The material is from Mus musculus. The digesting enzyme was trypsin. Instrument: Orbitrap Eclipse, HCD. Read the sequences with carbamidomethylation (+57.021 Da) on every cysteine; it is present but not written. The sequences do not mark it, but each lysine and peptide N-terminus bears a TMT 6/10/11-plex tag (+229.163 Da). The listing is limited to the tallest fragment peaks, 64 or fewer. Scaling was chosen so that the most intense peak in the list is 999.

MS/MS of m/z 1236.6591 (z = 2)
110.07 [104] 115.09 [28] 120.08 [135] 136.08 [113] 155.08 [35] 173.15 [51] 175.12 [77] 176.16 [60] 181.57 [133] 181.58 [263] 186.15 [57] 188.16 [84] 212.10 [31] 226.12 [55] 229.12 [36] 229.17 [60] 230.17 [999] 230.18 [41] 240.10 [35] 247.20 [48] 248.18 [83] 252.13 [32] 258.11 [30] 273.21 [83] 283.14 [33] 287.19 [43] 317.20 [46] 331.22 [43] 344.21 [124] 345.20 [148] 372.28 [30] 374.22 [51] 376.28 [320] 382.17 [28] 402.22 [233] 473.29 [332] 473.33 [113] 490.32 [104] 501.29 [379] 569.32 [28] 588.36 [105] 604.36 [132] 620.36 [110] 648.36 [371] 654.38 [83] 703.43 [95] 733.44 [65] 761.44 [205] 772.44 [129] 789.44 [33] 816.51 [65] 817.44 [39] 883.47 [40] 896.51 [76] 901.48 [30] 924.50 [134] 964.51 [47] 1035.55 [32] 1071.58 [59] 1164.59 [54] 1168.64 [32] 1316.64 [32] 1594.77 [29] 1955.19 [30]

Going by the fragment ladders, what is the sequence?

Given a precursor m/z of 1236.6591 and a charge of 2+, the neutral mass equals 2471.304 Da.

The y-ion series, read from the C-terminus, with a start of 19.018 (water plus a proton):
y1 376.28: +357.26 = K(+229.16)
y2 490.32: +114.04 = N
y3 604.36: +114.04 = N
y4 703.43: +99.07 = V
y5 816.51: +113.08 = L/I
MH+ - last y ion: 1655.80 = a gap (residues unknown)

b series read N-terminus first; origin at a proton (1.007):
b1 345.20: +344.19 = D with the terminal +229.16
b2 402.22: +57.02 = G
b3 501.29: +99.07 = V
b4 648.36: +147.07 = F
b5 761.44: +113.08 = L/I
b6 924.50: +163.06 = Y
b7 1071.58: +147.08 = F

b 1071.58 plus y 816.51 differs from the neutral mass plus two protons by 585.23 = a gap (residues unknown)

Result: DGVFLYF[585.23]LVNNK, incomplete where a mass is shown. Mass does not tell L from I, so L stands for either.

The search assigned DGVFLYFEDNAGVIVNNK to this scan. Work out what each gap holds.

- EDNAGV: calculated 585.239, observed 585.23
The peptide's calculated mass is 2471.310 Da.

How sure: 99%
Explained peaks:
  376.28 y1
  490.32 y2
  604.36 y3
  703.43 y4
  816.51 y5
  345.20 b1
  402.22 b2
  501.29 b3
  648.36 b4
  761.44 b5
  924.50 b6
  1071.58 b7
  317.20 a1
  374.22 a2
  473.29 a3
  620.36 a4
  733.44 a5
  896.51 a6
  120.08 F immonium
  136.08 Y immonium
  230.17 intact tag